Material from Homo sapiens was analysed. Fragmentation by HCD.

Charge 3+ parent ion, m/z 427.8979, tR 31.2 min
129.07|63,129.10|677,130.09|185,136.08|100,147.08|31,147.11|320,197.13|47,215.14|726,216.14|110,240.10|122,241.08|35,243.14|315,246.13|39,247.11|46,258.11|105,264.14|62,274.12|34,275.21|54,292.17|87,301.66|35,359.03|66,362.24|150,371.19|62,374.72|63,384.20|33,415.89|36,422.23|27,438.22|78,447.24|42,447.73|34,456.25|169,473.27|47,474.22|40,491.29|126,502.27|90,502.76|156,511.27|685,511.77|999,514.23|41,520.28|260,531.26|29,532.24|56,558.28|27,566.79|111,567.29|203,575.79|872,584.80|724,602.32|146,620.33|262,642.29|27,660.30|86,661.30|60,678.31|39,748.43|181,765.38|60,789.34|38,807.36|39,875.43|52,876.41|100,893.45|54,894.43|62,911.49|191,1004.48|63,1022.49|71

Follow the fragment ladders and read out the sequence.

For the precursor at m/z 427.8979 in charge state 3+, the neutral mass is 1280.672 Da.

Reading the y ions from the C-terminus, with water plus a proton (19.018) as the start:
y1 147.11: +128.09 = K
y2 275.21: +128.10 = K
y3 362.24: +87.03 = S
y4 491.29: +129.05 = E
y5 620.33: +129.04 = E
y6 748.43: +128.10 = K
y7 911.49: +163.06 = Y
Mass difference, last y ion to MH+: 370.19 = an unresolved gap

Here is the b series, read from the N-terminus and starting from a proton (1.007):
b2 243.14: +242.13 = maybe E + L/I, or K + N; order not shown
b3 371.19: +128.05 = Q

These singly charged ions give only part of the sequence: <gap 242.13>QYKEESKK.

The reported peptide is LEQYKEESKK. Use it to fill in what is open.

242.13: LE, 242.127 by calculation
Whole peptide: calculated 1280.661 Da, measured 1280.672.

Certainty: 99%
Interpreted peaks: y1-H2O = 129.10, y1-NH3 = 130.09, imm. Y = 136.08, y1 = 147.11, a2 = 215.14, internal-SK = 216.14, internal-EQ-H2O = 240.10, b2 = 243.14, internal-EQ = 258.11, y2 = 275.21, internal-YK = 292.17, y5-H2O++ = 301.66, y3 = 362.24, b3 = 371.19, y6++ = 374.72, precursor-NH3+++ = 422.23, y7++ = 456.25, y4-H2O = 473.27, internal-KEES = 474.22, y4 = 491.29, y8-H2O++ = 511.27, y8-NH3++ = 511.77, y8++ = 520.28, y9-H2O++ = 575.79, y9++ = 584.80, y5-H2O = 602.32, y5 = 620.33, y6 = 748.43, y7 = 911.49